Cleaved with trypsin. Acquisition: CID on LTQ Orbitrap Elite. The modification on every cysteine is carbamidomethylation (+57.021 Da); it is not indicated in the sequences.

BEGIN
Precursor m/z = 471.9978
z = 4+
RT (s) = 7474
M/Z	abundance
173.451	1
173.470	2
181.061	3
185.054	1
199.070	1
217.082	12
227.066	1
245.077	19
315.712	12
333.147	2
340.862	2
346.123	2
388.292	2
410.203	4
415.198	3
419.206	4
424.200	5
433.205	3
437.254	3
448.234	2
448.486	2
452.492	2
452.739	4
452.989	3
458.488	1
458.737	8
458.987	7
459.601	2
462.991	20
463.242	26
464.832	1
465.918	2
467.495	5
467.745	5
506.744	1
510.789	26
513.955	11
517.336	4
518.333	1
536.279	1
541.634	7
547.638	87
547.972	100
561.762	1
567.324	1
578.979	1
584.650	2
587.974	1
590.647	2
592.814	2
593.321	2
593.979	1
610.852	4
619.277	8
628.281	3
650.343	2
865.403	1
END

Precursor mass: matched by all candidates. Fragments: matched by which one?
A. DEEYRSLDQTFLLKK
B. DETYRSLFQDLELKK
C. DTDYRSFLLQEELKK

Chosen: B (DETYRSLFQDLELKK).

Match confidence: almost certain
Labelled peaks: 547.972 y13+++ isotope; 547.638 y13+++; 510.789 y8++; 245.077 b2; 315.712 y5++; 217.082 a2; 513.955 y12+++; 619.277 b10-H2O++; 424.200 b7-H2O++; 467.495 parent-H2O++++; 467.745 parent-NH3++++; 610.852 y10++; 517.336 y4; 433.205 b7++; 628.281 b10++; 437.254 y7++; 388.292 y3; 459.601 y11+++; 346.123 b3; 340.862 y8+++; 333.147 b5++; 590.647 y14+++; 227.066 b2-H2O; 506.744 b8++; 865.403 b7; 561.762 b9-H2O++